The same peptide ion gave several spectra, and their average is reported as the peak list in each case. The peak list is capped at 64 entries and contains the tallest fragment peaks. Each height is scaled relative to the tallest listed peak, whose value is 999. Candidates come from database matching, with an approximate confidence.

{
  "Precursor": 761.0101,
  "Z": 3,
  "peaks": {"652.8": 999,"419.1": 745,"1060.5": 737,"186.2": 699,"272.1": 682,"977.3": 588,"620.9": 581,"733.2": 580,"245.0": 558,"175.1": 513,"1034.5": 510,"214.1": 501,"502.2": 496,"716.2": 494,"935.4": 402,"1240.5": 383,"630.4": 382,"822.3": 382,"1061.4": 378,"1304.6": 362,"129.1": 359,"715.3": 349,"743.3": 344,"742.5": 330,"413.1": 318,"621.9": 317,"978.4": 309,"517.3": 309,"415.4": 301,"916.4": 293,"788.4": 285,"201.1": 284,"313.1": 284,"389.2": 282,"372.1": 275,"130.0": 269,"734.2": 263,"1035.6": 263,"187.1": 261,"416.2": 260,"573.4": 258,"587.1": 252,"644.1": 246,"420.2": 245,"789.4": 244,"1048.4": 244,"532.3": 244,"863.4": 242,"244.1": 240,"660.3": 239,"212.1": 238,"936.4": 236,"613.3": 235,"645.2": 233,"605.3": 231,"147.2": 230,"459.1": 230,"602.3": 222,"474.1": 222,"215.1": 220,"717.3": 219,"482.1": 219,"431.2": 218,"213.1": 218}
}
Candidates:
- AGSGGM[Oxidation]QQPM[Oxidation]PM[Oxidation]GSQQQIFPR [almost certain]
Calculated monoisotopic mass: 2280.0086 Da; Bonds covered: 12 of 20; Order not fixed by the main ion series: A1-G2, S3-Q7, P9-M10, P11-M12, G13-S14
Peak identities:
- 175.1: y1
- 272.1: y2
- 419.1: y3
- 532.3: y4
- 660.3: y5
- 788.4: y6
- 916.4: y7
- 1060.5: y9
- 1304.6: y11
- 652.8: y11(2+)
- 129.1: b2
- 605.3: b7
- 733.2: b8
- 977.3: b10
- 459.1: b6-H2O
- 715.3: b8-H2O
- 716.2: b8-NH3
- 602.3: b12-H2O(2+)
- 420.2: y3 13C
- 717.3: b8-NH3 13C
- 734.2: b8 13C
- 978.4: b10 13C
- 1061.4: y9 13C

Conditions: Biological source: Zea mays. Dissociation method: HCD. Fragment masses are of low resolution, good to about 0.5 m/z.